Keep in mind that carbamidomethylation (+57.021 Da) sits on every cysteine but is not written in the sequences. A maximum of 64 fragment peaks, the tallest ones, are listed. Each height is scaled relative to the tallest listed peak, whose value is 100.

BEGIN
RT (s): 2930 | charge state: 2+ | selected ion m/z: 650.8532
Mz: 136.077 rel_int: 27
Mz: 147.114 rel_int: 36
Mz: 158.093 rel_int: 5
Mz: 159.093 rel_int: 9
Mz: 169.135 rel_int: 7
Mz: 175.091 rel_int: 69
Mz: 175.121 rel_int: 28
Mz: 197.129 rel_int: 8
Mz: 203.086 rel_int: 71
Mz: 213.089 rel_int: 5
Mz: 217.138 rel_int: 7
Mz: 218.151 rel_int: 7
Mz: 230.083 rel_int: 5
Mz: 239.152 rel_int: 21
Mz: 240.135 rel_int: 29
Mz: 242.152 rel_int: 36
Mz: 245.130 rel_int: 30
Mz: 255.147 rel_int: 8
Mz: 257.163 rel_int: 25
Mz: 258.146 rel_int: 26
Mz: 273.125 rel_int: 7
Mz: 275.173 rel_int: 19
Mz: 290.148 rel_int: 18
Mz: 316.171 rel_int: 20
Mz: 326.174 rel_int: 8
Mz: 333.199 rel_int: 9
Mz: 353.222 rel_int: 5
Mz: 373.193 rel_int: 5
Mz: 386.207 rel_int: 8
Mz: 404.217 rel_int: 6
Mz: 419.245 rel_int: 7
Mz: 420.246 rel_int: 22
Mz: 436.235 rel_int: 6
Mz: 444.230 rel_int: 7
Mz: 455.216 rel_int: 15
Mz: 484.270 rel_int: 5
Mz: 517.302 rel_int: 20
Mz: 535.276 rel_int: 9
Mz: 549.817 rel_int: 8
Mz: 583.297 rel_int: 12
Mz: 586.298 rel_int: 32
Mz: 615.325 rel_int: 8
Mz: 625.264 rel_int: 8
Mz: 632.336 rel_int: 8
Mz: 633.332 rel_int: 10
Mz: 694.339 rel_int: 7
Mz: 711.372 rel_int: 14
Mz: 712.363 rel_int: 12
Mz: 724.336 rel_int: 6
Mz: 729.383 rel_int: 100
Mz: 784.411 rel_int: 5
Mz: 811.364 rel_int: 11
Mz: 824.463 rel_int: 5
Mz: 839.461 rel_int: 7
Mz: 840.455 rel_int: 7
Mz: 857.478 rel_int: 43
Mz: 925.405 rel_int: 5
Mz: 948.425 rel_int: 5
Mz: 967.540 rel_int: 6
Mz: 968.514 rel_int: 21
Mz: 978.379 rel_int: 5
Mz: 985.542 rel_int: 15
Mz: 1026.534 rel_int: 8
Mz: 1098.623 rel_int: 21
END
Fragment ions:
147.114,y(1) +K
275.173,y(2) +Q
404.217,y(3) +E
517.302,y(4) +L
729.383,y(6) +PD
857.478,y(7) +K
985.542,y(8) +Q
1098.623,y(9) +L
549.817,y(9)^2
203.086,b(2) +AM
316.171,b(3) +L
444.230,b(4) +Q
784.411,b(7) +KPD
1026.534,b(9) +LE
257.163,y(2)-H2O
258.146,y(2)-NH3
386.207,y(3)-H2O
711.372,y(6)-H2O
712.363,y(6)-NH3
839.461,y(7)-H2O
840.455,y(7)-NH3
968.514,y(8)-NH3
484.270,y(8)-H2O^2
175.091,a(2)
213.089,int PD
242.152,int LQ
326.174,int PDL
373.193,int MLQ
455.216,int PDLE
Hits: {"AMLQKPDLEQK": "99%"}
Mods: none | Monoisotopic mass: 1299.6857 Da | Backbone bonds with an ion: 8 of 10 | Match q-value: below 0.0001 | Protein match: glutathione transferase (GST sigma, Q5CCJ4) | Protein's organism: Bombyx mori | Precursor neutral mass: 1299.692 Da

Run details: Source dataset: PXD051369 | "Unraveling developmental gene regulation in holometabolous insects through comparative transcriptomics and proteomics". The sample under study is from Bombyx mori. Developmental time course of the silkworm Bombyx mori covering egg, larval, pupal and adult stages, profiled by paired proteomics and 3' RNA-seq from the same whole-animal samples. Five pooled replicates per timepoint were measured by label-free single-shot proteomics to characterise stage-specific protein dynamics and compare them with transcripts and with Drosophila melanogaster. Digestion was done with trypsin. Spectra from Orbitrap Exploris 480, fragmentation method HCD.